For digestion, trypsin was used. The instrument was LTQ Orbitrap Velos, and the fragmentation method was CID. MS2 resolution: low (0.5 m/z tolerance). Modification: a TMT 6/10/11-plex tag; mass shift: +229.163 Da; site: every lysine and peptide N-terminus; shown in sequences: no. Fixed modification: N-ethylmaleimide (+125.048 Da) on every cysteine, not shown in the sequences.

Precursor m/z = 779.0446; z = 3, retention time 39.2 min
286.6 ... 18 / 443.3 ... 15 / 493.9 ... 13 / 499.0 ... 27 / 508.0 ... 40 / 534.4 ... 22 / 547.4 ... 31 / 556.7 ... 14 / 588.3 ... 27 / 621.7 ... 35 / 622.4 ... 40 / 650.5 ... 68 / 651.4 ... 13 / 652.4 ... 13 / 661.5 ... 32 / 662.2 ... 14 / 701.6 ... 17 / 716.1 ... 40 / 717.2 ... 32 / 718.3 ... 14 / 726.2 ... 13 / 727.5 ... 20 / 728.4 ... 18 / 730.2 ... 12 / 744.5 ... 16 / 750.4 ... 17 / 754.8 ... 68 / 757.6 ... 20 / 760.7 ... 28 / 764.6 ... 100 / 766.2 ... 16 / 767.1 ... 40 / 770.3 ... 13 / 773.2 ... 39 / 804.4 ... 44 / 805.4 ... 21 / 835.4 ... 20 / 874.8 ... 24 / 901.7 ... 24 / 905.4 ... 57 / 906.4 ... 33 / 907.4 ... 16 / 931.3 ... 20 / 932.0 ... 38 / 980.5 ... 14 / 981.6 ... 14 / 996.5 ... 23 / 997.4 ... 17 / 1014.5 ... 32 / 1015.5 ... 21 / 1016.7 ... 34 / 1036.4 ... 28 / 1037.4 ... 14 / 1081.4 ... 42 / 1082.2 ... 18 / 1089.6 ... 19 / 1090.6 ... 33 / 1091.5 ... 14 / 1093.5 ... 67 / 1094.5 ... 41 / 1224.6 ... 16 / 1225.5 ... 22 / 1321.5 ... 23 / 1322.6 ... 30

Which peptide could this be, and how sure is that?
ARDCLTPMGMTSENVAER
Confidence: 99%

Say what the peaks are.
y5 588.3
y7 804.4
y8 905.4
y9 1036.4
y10 1093.5
y10++ 547.4
y12 1321.5
y12++ 661.5
b3++ 286.6
b6 1014.5
b6++ 508.0
b9++ 650.5
b10++ 716.1
b13++ 874.8
b16++ 1016.7
b17++ 1081.4
y12-H2O++ 652.4
b6-H2O 996.5
b8-NH3 1225.5
y11 or b8-H2O 1224.6
p-H2O+++ 773.2
y7 13C 805.4
y8 13C 906.4
b6-H2O 13C 997.4
b6 13C 1015.5
y9 13C 1037.4
y10 13C 1094.5